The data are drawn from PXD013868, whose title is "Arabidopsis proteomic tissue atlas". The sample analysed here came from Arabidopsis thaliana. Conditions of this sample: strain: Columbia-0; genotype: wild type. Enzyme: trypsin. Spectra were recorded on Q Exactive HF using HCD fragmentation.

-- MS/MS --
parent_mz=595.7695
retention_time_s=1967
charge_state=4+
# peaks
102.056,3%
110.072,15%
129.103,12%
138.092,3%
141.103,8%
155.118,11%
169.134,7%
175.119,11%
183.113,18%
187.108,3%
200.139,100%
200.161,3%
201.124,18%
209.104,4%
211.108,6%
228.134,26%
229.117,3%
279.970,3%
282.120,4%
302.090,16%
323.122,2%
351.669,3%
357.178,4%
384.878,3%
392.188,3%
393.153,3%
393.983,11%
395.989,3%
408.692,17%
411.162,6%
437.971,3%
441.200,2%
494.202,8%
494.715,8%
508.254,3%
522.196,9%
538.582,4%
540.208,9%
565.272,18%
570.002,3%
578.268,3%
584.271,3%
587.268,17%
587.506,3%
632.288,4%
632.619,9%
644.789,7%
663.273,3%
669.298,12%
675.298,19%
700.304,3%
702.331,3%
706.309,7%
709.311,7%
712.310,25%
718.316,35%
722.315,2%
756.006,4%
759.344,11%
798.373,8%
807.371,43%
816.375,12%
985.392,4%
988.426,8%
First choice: NLEEGSHPVEN(+0.98)GKGDGGHGGFER, probability 0.98
Formula: C98H146N32O38
Calculated monoisotopic mass: 2379.0476 Da
Precursor error: +0.6 ppm
Explained intensity: 69%
Cleavages seen: 16 of 22
Order not shown by the fragments: G5-S6, P8-V9, G12-K13, G14-D15, G20-E22
Matched peaks: imm E 102.06; imm H 110.07; y_1 175.12; a_2 200.14; int. VE-CO 201.12; b_2-NH3 211.11; b_2 228.13; int. VE 229.12; int. GSH 282.12; y_6++ 351.67; b_3 357.18; y_8++ 408.69; int. EGSH 411.16; int. PVEN(+0.98) 441.20; y_10++ 494.72; y_4 508.25; y_16+++ 538.58; y_5 565.27; y_12-H2O++ 578.27; y_17+++ 584.27; y_12++ 587.27; y_19+++ 632.29; y_19+++ iso1 632.62; y_13++ 644.79; y_20+++ 675.30; y_14-H2O++ 700.30; y_6 702.33; y_14++ 709.31; y_21+++ 718.32; y_22+++ 756.01; y_7 759.34; y_8-H2O 798.37; y_16++ 807.37; y_8 816.38; y_10 988.43